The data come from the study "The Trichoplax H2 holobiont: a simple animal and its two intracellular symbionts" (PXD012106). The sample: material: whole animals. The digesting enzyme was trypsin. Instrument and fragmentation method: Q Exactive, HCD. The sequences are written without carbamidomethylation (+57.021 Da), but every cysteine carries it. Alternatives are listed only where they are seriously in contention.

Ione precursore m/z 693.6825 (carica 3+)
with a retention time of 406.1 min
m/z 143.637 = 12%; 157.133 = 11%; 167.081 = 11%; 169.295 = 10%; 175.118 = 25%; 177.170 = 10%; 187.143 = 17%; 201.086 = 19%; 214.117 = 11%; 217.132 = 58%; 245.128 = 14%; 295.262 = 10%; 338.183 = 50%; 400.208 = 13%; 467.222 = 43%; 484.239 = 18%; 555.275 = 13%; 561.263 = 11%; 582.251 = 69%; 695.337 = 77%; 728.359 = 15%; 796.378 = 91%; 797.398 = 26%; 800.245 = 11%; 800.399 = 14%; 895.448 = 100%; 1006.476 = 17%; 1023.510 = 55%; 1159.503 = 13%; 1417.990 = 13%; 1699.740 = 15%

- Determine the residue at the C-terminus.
  Arginine (R).

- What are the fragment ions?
  175.118: y1 | 201.086: internal AE | 214.117: a3 | 217.132: internal PF-CO | 245.128: internal PF | 338.183: y2 | 467.222: y3 | 484.239: internal PSVAE | 555.275: internal PSVAEA | 582.251: y4 | 695.337: y5 | 796.378: y6 | 797.398: y14++ | 895.448: y7 | 1006.476: y8-NH3 | 1023.510: y8

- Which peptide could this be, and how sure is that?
  GSPFPSVAEAIQVTLDEYR
Confidence in the match: secure
Runners-up: n/a